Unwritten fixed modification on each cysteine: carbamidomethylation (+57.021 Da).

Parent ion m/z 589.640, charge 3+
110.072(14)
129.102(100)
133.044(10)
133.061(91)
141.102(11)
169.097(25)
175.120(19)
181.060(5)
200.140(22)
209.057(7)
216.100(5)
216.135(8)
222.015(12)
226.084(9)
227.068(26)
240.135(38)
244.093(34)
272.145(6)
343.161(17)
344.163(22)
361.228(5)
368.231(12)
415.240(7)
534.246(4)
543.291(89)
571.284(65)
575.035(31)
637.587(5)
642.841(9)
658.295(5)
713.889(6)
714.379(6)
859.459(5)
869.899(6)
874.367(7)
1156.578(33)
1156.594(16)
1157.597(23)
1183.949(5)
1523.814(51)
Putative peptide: DQPAAKPAETSKPAAER 0.90
Modifications: none; Theoretical neutral mass: 1765.8959 Da; Cleavages seen: 7 of 16; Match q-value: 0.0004; Observed mass: 1765.898 Da; Order not shown by the fragments: D1-Q2, P7-E9, T10-K12, P13-E16
Assigned peaks: 175.120: y1; 216.100: a2; 226.084: b2-18; 227.068: b2-17; 240.135: int(PAA); 244.093: b2; 272.145: y5^2; 368.231: int(PAAK); 543.291: y5; 642.841: y12^2; 713.889: y14^2; 859.459: y8; 1156.594: y11; 1523.814: y15

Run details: Proteolysis: trypsin. The peptides were measured on Orbitrap Fusion. Peaks come from MaxQuant's processed lists, in which most multiply charged fragments are given as 1+.